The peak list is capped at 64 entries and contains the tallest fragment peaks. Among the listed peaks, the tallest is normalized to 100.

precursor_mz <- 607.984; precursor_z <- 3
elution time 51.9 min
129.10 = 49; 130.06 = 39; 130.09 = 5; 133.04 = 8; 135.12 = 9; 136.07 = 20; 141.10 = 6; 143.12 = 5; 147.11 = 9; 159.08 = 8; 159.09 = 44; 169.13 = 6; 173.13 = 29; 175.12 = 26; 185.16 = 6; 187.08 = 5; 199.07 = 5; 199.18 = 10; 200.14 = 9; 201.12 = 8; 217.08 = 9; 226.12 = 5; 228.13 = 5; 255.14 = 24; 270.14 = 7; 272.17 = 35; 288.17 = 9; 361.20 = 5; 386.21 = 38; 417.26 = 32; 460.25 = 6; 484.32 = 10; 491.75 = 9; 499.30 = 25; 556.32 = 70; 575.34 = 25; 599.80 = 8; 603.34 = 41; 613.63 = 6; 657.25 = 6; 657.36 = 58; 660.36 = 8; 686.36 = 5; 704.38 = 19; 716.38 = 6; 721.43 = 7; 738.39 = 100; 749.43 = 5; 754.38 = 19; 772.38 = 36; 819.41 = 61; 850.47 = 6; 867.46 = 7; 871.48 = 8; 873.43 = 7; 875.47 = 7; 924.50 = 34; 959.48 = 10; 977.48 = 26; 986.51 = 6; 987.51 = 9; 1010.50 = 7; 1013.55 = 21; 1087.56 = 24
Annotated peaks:
| m/z | ion |
|---|---|
| 159.09 | immonium W |
| 175.12 | y1 |
| 199.07 | int(TD-H2O) |
| 200.14 | int(AK) |
| 217.08 | int(TD) |
| 228.13 | int(IN) |
| 255.14 | y2-NH3 |
| 272.17 | y2 |
| 386.21 | y3 |
| 417.26 | int(RLF) |
| 499.30 | y4 |
| 556.32 | y5 |
| 603.34 | int(RLFW) |
| 657.36 | y6 |
| 738.39 | y12++ |
| 754.38 | y7-H2O |
| 772.38 | y7 |
| 873.43 | y8 |
Peptide call: M[Oxidation]AKRLFWTDTGINPR
Probability correct: 0.99
Modified residues: oxidation on M1
Chemical formula: C81H128N24O22S
Calculated monoisotopic mass: 1820.9356 Da
Matched intensity: 49%
Protein match: Pro-epidermal growth factor (EGF, P01133)
Residues: 608-622
Protein's organism: Homo sapiens
Neutral mass: 1820.930 Da
Stretches of unproven order: M1-K3, R4-W7

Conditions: The sample comes from Homo sapiens. Recorded for this sample: material: urine; method: MStern blot, Q Exactive, 75 min gradient, DDA. Fragmentation was done with HCD.